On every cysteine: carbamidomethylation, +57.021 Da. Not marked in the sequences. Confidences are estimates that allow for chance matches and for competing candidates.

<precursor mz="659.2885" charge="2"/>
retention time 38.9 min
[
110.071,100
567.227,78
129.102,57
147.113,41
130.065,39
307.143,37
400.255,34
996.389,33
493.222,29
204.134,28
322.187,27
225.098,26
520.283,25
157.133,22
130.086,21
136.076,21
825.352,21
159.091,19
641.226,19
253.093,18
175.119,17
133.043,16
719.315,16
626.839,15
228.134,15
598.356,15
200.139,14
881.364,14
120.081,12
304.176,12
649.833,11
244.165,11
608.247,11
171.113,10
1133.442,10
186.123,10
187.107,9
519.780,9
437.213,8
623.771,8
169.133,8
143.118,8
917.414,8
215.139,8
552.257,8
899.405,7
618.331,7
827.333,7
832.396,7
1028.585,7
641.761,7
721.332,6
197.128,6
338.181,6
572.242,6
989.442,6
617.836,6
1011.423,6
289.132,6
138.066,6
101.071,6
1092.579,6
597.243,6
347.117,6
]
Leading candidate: ALHDCIDWCK, 99%
Mods: only the fixed ones; Chemical formula: C56H84N16O17S2; Monoisotopic mass: 1316.5642 Da; Precursor error: -1.3 ppm; Matched intensity: 55%; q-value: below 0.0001
Assigned peaks: 110.071 immonium H, 567.227 y8++, 129.102 y1-H2O, 147.113 y1, 307.143 y2, 996.389 y7, 493.222 y3, 322.187 b3, 157.133 a2, 130.086 y1-NH3, 825.352 b7, 159.091 immonium W, 253.093 internal HD, 133.043 immonium C(cam), 881.364 y6, 304.176 b3-H2O, 608.247 y4, 1133.442 y8, 437.213 b4, 623.771 y9++, 721.332 y5, 289.132 y2-H2O, 597.243 b5, 347.117 internal WC
Further peaks fit a co-eluting peptide: HSSM[+15.9949]LFPTPVGK (2+), giving 204.134 y2, 225.098 b2, 400.255 y4, 598.356 y6, 719.315 b6, 917.414 b8, 1092.579 y10

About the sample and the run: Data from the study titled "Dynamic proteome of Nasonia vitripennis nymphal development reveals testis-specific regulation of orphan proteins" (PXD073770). Sample organism: Nasonia vitripennis. Digestion protease: trypsin. These spectra were measured on Q Exactive HF.